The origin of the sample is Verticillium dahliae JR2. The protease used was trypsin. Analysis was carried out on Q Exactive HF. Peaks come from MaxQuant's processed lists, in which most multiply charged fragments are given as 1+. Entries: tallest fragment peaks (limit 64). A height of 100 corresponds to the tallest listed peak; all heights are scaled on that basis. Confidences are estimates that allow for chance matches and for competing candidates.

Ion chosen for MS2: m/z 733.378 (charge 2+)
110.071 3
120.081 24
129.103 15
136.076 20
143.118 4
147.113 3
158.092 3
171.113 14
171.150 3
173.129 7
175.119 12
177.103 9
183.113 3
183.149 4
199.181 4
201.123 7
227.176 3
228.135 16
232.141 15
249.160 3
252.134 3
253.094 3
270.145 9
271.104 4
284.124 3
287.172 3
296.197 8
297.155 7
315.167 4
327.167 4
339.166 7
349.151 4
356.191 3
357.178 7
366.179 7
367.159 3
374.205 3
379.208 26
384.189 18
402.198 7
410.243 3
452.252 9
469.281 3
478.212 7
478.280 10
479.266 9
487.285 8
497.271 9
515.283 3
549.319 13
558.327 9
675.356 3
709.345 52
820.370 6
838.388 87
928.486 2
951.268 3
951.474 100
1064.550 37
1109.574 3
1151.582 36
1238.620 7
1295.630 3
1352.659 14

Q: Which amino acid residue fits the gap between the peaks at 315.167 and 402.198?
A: Measured gap 87.031 versus residue mass 87.032: a match to serine (S).

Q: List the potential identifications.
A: LGGSSLLEC[+57.0215]AVFGR
Confidence: 99%

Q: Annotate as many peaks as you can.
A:
m/z 120.081: immonium F
m/z 143.118: a(2)
m/z 158.092: y(1)-NH3
m/z 171.113: b(2)
m/z 173.129: internal-SL-CO
m/z 175.119: y(1)
m/z 183.113: internal-SL-H2O
m/z 199.181: internal-LL-CO
m/z 201.123: internal-SL
m/z 227.176: internal-LL
m/z 228.135: b(3)
m/z 232.141: y(2)
m/z 287.172: a(4)
m/z 297.155: b(4)-H2O
m/z 315.167: b(4)
m/z 374.205: a(5)
m/z 379.208: y(3)
m/z 384.189: b(5)-H2O
m/z 402.198: b(5)
m/z 478.212: internal-C[+57.0215]AVF
m/z 478.280: y(4)
m/z 487.285: a(6)
m/z 497.271: b(6)-H2O
m/z 515.283: b(6)
m/z 549.319: y(5)
m/z 709.345: y(6)
m/z 820.370: y(7)-H2O
m/z 838.388: y(7)
m/z 951.474: y(8)
m/z 1064.550: y(9)
m/z 1151.582: y(10)
m/z 1238.620: y(11)
m/z 1295.630: y(12)
m/z 1352.659: y(13)

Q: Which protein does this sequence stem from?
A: Fumarate reductase (BJF96_g720, A0A2J8E302), residues 522 to 535.